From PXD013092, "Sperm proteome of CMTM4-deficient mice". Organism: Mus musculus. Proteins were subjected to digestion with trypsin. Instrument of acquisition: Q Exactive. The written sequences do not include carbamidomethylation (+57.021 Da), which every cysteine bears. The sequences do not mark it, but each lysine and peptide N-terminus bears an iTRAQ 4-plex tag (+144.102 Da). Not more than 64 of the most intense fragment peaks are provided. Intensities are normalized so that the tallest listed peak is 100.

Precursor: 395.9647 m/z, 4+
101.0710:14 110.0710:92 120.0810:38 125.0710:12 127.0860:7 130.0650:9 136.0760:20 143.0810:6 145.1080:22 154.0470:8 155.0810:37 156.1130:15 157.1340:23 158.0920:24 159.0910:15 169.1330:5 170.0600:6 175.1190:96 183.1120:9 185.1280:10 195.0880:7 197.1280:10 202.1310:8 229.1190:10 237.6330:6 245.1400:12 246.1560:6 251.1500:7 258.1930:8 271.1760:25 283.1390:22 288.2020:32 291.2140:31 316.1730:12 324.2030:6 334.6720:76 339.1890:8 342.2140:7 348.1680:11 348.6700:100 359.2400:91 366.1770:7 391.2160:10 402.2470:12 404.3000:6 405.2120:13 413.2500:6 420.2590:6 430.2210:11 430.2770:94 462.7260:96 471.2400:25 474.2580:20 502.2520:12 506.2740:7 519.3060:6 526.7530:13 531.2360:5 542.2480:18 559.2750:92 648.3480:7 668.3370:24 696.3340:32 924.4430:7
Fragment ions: y1 = 175.1190, y2 = 288.2020, y3 = 359.2400, y4 = 430.2770, b1 = 202.1310, b2 = 316.1730, b3 = 502.2520, b4 = 559.2750, b5 = 696.3340, b5++ = 348.6700, b6++ = 405.2120, b7 = 924.4430, b7++ = 462.7260, b8++ = 526.7530, y1-NH3 = 158.0920, y2-NH3 = 271.1760, y3-NH3 = 342.2140, y4-NH3 = 413.2500, b4-NH3 = 542.2480, a3 = 474.2580, a5 = 668.3370, internal-AA = 143.0810, internal-AL-CO = 157.1340, internal-AL = 185.1280, internal-GH = 195.0880, internal-LD = 229.1190, internal-HL = 251.1500, internal-HLD = 366.1770, immonium Q = 101.0710, immonium H = 110.0710, immonium W = 159.0910, cleaved tag = 145.1080
Likeliest peptide: GNWGHLDQVAALR (0.99)
Modified residues: only the fixed ones; Formula: C67[13C]3H109N22[15N]O19; Precursor error: -2.8 ppm; Explained intensity: 70%; Backbone bonds with an ion: 12 of 12; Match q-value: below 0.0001; Organism: Mus musculus; Precursor neutral mass: 1579.830 Da